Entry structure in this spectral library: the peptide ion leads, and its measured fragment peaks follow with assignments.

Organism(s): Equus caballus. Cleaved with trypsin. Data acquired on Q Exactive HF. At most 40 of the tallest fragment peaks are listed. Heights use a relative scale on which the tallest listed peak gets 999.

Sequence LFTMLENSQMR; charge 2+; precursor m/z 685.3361
<pre>
mass=133.043; y=128
mass=136.076; y=321
mass=147.113; y=68
mass=157.098; y=249
mass=159.113; y=61
mass=160.043; y=309
mass=173.129; y=290
mass=175.120; y=355; ion=y1
mass=176.021; y=132
mass=178.054; y=999
mass=180.050; y=135
mass=201.124; y=202
mass=205.101; y=221; ion=internal TM-CO
mass=210.026; y=130
mass=217.138; y=53
mass=226.120; y=80
mass=233.096; y=83; ion=internal TM
mass=233.165; y=829; ion=a2
mass=246.128; y=51
mass=249.124; y=76; ion=internal FT
mass=260.042; y=52
mass=261.160; y=444; ion=b2
mass=262.057; y=230
mass=294.030; y=77
mass=303.764; y=241
mass=330.141; y=57; ion=internal NSQ
mass=344.198; y=253; ion=b3-H2O
mass=362.208; y=269; ion=b3
mass=399.240; y=77
mass=434.217; y=58; ion=y3
mass=455.079; y=56
mass=521.250; y=77; ion=y4
mass=618.272; y=50; ion=y5-NH3
mass=635.295; y=442; ion=y5
mass=747.313; y=53; ion=y6-NH3
mass=764.339; y=759; ion=y6
mass=823.395; y=70
mass=877.422; y=844; ion=y7
mass=1008.457; y=442; ion=y8
mass=1109.511; y=761; ion=y9
</pre>
Assignment confidence: 99%

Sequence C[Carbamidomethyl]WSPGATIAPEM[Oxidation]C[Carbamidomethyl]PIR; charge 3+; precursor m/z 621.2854
<pre>
mass=130.065; y=105
mass=130.087; y=138
mass=136.076; y=103
mass=147.113; y=243
mass=155.082; y=97
mass=159.092; y=163; ion=imm. W
mass=173.129; y=244
mass=175.119; y=228; ion=y1
mass=199.108; y=152
mass=226.119; y=155; ion=internal PGA
mass=227.103; y=161
mass=252.109; y=121
mass=284.161; y=102
mass=303.758; y=225
mass=309.157; y=321
mass=319.123; y=199; ion=a2
mass=327.167; y=120; ion=internal PGAT
mass=347.117; y=158; ion=b2
mass=348.188; y=126
mass=357.213; y=110; ion=internal ATIA
mass=385.256; y=112; ion=y3
mass=429.198; y=65
mass=434.150; y=257; ion=b3
mass=545.287; y=122; ion=y4
mass=588.224; y=98; ion=b5
mass=628.324; y=337; ion=y5-CH4SO
mass=638.305; y=131
mass=639.307; y=137
mass=659.261; y=64; ion=b6
mass=692.321; y=135; ion=y5
mass=742.297; y=227; ion=b7-H2O
mass=757.365; y=146; ion=y6-CH4SO
mass=760.307; y=136; ion=b7
mass=821.364; y=130; ion=y6
mass=854.419; y=999; ion=y7-CH4SO
mass=887.516; y=110
mass=918.418; y=431; ion=y7
mass=925.455; y=180; ion=y8-CH4SO
mass=989.449; y=176; ion=y8
mass=1002.547; y=255
</pre>
Assignment confidence: 99%

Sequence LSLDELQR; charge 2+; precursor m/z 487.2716
<pre>
mass=130.087; y=73
mass=136.076; y=365
mass=138.092; y=62
mass=141.103; y=130
mass=143.118; y=116
mass=147.113; y=145
mass=157.134; y=467
mass=158.093; y=164; ion=y1-NH3
mass=173.129; y=944; ion=a2
mass=175.120; y=558; ion=y1
mass=183.113; y=161; ion=b2-H2O
mass=185.129; y=194
mass=185.166; y=61
mass=199.181; y=178
mass=201.124; y=709; ion=b2
mass=213.161; y=129
mass=215.139; y=59; ion=internal EL-CO
mass=226.156; y=117
mass=227.103; y=68
mass=227.176; y=119
mass=229.119; y=65; ion=internal LD
mass=243.134; y=65; ion=internal EL
mass=244.166; y=362
mass=245.077; y=171; ion=internal DE
mass=256.167; y=123
mass=269.125; y=59
mass=286.152; y=162; ion=y2-NH3
mass=303.178; y=108; ion=y2
mass=303.746; y=65
mass=303.767; y=144
mass=316.151; y=67; ion=internal SLD
mass=358.161; y=153; ion=internal LDE
mass=416.262; y=324; ion=y3
mass=545.306; y=814; ion=y4
mass=643.306; y=60; ion=y5-NH3
mass=660.334; y=837; ion=y5
mass=675.333; y=260
mass=773.418; y=771; ion=y6
mass=788.414; y=155
mass=860.449; y=999; ion=y7
</pre>
Assignment confidence: 99%